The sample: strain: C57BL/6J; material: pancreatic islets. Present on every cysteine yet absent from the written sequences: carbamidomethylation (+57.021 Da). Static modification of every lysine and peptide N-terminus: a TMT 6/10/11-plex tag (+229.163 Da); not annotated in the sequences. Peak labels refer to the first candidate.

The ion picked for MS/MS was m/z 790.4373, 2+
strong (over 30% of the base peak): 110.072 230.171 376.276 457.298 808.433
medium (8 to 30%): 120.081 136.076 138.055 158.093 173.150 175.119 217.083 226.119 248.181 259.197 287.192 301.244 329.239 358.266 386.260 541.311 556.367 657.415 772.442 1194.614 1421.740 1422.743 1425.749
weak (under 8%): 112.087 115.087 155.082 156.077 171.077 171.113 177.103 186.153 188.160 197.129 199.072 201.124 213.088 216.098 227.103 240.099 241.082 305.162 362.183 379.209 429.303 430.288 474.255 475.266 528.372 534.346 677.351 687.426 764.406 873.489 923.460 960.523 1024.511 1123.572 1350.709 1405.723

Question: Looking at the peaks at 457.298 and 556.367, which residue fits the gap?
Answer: Here the gap is 99.069, a match for valine (V) with its residue mass of 99.068.

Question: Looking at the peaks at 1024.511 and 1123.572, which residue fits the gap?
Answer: Observed 99.061, residue mass 99.068, matched to valine (V).

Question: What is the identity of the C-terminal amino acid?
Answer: The residue is arginine (R).

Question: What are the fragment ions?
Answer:
y1 +R 175.119
y3 +GF 379.209
y7 808.433
y8 +N[Deamidated] 923.460
y9 +T 1024.511
y10 +V 1123.572
y11 +A 1194.614
b1 +G 287.192
b2 +V 386.260
b3 +A 457.298
b4 +V 556.367
b5 +T 657.415
b6 +N[Deamidated] 772.442
b7 +T 873.489
b8 +S 960.523
y1-NH3 158.093
y2-NH3 305.162
y3-NH3 362.183
y4-NH3 475.266
a1 259.197
a2 358.266
a3 429.303
a4 528.372
internal VA 171.113
internal TN[Deamidated]-H2O 199.072
internal VT 201.124
internal SQ 216.098
internal TN[Deamidated] 217.083
R-NH3 immonium 112.087
F immonium 120.081
cleaved tag 230.171

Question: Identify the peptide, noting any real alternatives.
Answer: GVAVTN[Deamidated]TSQLGFR (0.99)